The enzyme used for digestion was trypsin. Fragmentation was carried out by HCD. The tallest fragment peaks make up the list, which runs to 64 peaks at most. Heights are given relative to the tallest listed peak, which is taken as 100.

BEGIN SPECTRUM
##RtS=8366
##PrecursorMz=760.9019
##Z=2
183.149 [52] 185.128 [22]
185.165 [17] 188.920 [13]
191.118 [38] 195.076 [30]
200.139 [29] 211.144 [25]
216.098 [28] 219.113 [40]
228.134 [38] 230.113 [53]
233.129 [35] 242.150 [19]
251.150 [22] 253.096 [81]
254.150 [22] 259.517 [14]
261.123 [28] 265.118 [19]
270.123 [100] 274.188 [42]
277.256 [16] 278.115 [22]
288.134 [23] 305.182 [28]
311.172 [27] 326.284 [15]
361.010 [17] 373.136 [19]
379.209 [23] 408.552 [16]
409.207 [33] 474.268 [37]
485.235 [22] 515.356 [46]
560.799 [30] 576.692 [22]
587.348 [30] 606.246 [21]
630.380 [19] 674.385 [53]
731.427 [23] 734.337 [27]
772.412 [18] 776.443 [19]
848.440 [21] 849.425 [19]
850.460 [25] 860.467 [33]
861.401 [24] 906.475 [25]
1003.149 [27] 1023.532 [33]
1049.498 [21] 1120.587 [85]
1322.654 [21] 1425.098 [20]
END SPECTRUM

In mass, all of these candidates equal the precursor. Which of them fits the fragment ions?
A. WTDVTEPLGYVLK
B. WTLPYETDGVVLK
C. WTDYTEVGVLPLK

B

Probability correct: 0.99
Fragment matches: [(270.123, "b2-H2O"), (288.134, "b2"), (515.356, "y5"), (560.799, "y10++"), (630.380, "y6"), (731.427, "y7"), (860.467, "y8"), (1023.532, "y9"), (1120.587, "y10")]